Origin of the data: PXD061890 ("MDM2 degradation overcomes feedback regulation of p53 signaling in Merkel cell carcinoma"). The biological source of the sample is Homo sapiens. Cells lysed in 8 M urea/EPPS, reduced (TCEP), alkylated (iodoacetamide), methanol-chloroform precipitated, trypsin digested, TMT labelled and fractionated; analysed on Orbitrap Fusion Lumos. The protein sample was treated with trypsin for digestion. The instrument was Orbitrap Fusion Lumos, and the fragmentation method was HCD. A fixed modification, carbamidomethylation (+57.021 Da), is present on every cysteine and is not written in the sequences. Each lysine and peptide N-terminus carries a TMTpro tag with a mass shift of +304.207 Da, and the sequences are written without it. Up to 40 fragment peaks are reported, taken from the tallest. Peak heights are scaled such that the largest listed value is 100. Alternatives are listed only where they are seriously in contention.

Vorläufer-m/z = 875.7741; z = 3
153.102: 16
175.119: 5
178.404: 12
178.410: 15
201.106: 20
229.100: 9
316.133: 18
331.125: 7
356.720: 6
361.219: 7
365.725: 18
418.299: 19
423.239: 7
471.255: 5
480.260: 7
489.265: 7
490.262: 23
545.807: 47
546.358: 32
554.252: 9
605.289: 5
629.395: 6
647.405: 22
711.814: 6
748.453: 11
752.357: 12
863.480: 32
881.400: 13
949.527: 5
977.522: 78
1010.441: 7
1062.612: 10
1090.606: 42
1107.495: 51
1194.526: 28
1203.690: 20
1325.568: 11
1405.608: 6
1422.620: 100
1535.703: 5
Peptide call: LQTTDNLLPMSPEEFDEVSR - 0.99
Formula: C107[13C]7H182N26[15N]2O40S; Monoisotopic mass: 2624.2964 Da; Precursor mass error: +1.5 ppm; Explained intensity: 81%; Cleavages seen: 18 of 19; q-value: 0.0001; Measured neutral mass: 2624.300 Da; Residues the ladder does not order: V18-S19
Fragment matches: 175.12 is y1; 201.11 is int(PM-28); 229.10 is int(PM); 316.13 is int(PMS); 331.13 is int(TDN); 361.22 is y3; 418.30 is b1; 490.26 is y4; 546.36 is b2; 554.25 is y9^2+; 605.29 is y5; 629.40 is b3-18; 647.41 is b3; 711.81 is y12^2+; 748.45 is b4; 752.36 is y6; 863.48 is b5; 881.40 is y7; 949.53 is a6; 977.52 is b6; 1010.44 is y8; 1062.61 is a7; 1090.61 is b7; 1107.50 is y9; 1194.53 is y10; 1203.69 is b8; 1325.57 is y11; 1422.62 is y12; 1535.70 is y13